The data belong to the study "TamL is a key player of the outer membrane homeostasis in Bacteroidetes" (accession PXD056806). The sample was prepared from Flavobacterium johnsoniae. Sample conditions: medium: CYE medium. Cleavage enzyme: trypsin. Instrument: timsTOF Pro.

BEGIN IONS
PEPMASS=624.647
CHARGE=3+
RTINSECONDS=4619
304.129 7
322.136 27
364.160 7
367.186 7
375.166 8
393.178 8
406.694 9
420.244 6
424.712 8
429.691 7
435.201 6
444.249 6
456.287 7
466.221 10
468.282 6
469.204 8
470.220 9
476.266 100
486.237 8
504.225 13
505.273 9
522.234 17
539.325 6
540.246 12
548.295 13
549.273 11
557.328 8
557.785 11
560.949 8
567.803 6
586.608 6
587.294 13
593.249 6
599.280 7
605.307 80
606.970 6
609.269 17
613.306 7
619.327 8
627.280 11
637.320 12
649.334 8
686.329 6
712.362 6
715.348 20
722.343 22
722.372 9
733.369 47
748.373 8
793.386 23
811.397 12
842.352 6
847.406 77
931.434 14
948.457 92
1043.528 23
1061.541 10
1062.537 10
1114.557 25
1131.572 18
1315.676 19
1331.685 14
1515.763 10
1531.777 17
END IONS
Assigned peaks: 304.129 b3-H2O, 322.136 b3, 367.186 y6++, 466.221 y8-NH3++, 469.204 b4, 476.266 y4, 522.234 b5-H2O, 540.246 b5, 557.785 y10-H2O++, 587.294 y5-H2O, 599.280 a6, 605.307 y5, 609.269 b6-H2O, 627.280 b6, 715.348 y6-H2O, 722.343 b7-H2O, 733.369 y6, 793.386 b8-H2O, 811.397 b8, 847.406 y7, 931.434 y8-NH3, 948.457 y8, 1043.528 y9-H2O, 1061.541 y9, 1062.537 y9 isotope, 1114.557 y10-H2O, 1315.676 y12-NH3
Call: SSFFASIALTNQEGMLR 99%
Modified residues: none
Chemical formula: C82H130N22O26S
Calculated monoisotopic mass: 1870.9247 Da
Explained intensity: 70%
Neutral mass: 1870.919 Da